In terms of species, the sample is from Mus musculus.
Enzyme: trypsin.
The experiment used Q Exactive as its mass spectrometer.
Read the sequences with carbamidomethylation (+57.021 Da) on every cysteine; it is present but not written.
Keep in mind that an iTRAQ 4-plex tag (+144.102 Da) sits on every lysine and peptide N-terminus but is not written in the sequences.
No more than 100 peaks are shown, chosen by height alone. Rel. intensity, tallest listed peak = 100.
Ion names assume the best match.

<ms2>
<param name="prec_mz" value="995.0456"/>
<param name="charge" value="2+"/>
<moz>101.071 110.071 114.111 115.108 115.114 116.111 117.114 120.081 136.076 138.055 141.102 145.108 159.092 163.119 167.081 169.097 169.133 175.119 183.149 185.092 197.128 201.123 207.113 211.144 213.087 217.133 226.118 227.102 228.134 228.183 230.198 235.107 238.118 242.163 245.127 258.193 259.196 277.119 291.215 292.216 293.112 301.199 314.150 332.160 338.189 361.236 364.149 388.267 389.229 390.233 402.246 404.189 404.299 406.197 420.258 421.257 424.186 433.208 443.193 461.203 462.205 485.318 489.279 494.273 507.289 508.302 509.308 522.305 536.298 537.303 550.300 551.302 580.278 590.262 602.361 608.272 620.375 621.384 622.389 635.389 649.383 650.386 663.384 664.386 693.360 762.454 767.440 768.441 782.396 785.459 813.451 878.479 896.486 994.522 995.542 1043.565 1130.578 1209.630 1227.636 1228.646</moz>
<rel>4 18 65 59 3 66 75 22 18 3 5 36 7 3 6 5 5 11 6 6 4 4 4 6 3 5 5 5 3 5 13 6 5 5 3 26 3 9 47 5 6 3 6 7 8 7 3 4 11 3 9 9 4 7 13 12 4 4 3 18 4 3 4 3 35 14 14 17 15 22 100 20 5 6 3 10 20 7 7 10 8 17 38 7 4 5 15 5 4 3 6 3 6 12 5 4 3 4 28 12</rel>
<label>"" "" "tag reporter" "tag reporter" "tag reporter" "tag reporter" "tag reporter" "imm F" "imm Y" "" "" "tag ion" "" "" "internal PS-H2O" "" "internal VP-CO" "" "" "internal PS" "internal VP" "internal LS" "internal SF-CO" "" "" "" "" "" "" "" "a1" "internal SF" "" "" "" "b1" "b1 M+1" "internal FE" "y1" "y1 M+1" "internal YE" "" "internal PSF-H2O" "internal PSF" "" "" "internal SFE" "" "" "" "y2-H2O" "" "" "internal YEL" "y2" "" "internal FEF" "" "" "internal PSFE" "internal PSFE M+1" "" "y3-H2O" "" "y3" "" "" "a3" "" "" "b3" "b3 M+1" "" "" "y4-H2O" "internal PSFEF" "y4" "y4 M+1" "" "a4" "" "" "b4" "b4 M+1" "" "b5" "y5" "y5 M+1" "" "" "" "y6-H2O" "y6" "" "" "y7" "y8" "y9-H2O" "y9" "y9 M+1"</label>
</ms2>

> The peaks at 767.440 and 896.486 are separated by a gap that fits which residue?
The gap comes to 129.046. The residue that fits is glutamate (E), residue mass 129.043.

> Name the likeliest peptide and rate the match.
1. IYELVPSFEFLSEK	0.99

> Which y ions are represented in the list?
y1, y2, y3, y4, y5, y6, y7, y8 and y9.

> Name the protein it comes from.
Dynein axonemal heavy chain 8 (Dnah8, Q91XQ0), residues 3001 to 3014.

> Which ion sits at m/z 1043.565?
The peak at m/z 1043.565 comes from y7, that is, the last 7 residues (FEFLSEK), charge 1+.